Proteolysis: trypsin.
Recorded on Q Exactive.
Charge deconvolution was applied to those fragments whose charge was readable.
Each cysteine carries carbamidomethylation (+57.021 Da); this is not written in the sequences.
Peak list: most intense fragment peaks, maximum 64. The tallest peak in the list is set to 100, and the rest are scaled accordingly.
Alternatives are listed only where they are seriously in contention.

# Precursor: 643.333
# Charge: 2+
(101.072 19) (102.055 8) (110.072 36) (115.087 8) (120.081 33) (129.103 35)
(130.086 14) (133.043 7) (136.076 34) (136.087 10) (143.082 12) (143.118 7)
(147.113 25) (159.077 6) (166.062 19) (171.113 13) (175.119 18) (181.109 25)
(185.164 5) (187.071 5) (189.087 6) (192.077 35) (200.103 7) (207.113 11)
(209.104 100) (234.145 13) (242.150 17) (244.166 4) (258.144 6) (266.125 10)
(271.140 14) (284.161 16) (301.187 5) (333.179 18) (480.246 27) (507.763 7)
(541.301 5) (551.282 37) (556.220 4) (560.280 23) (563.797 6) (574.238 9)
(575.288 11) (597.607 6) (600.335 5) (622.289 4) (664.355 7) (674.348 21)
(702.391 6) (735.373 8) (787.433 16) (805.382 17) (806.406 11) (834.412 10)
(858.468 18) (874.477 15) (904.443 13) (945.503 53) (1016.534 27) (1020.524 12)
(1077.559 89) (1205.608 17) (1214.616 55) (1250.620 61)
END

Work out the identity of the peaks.
147.113 (y1 +K), 333.179 (y3 +GE), 480.246 (y4 +F), 551.282 (y5 +A), 1020.524 (y10), 1077.559 (y11 +G), 1214.616 (y12 +H), 209.104 (b2 +AH), 266.125 (b3 +G), 622.289 (b7), 735.373 (b8 +I), 806.406 (b9 +A), 129.103 (y1-H2O), 130.086 (y1-NH3), 258.144 (y2-H2O), 945.503 (y9-H2O), 181.109 (a2), 159.077 (int. GE-CO), 187.071 (int. GE), 102.055 (imm E), 110.072 (imm H), 120.081 (imm F)

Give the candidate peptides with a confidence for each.
#1 AHGGGELIAFGEK (prob. 0.99)

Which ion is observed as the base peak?
The annotation at m/z 209.104 is b2, which stands for the first 2 residues (AH), charge 1+.

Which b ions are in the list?
b2, b3, b7, b8 and b9.

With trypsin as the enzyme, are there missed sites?
None present.